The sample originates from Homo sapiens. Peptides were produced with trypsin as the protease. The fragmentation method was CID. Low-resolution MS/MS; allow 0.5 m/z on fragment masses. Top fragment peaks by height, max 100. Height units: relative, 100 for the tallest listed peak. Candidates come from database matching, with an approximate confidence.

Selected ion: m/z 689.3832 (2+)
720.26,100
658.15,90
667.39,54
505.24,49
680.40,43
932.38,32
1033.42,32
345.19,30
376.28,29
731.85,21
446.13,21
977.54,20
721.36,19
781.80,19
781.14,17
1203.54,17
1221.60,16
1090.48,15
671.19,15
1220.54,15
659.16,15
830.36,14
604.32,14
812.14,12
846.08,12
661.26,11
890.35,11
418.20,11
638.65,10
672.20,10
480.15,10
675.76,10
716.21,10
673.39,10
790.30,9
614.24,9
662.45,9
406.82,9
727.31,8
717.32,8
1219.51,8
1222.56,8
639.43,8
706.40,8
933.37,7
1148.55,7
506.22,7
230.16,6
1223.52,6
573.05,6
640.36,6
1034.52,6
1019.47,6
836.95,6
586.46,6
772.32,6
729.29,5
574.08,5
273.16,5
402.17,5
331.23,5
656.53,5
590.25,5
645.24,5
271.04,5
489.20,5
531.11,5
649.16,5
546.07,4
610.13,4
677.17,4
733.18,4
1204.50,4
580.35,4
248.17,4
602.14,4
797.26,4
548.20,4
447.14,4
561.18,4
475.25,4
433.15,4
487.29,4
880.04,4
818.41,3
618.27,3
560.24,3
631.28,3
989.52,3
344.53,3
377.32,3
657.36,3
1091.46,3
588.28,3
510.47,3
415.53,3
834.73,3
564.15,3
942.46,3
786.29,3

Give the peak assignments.
- y4, 548.20
- y5, 649.16
- y6, 720.26
- y8, 932.38
- y9, 1033.42
- b1, 345.19
- b2, 446.13
- b4, 658.15
- b5, 729.29
- b6, 830.36
- b7, 977.54
- b8, 1090.48
- b9, 1203.54
- y2-17, 271.04
- y5-18, 631.28
- y7-17, 818.41
- a2 or y7^2, 418.20
- prec-18^2, 680.40
- b2+i, 447.14
- b4+i, 659.16
- y6+i, 721.36
- y8+i, 933.37
- y9+i, 1034.52
- b8+i, 1091.46
- b9+i, 1204.50

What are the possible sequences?
(+229.16)-DTPDATFLLR
Est. probability: 0.99
Next best: n/a

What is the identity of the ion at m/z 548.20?
m/z 548.20 = y4; the last 4 residues (FLLR), charge 1+.

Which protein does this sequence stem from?
Metal transporter CNNM3 (CNNM3, Q8NE01), residues 56 to 65.

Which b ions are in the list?
b1, b2, b4, b5, b6, b7, b8 and b9.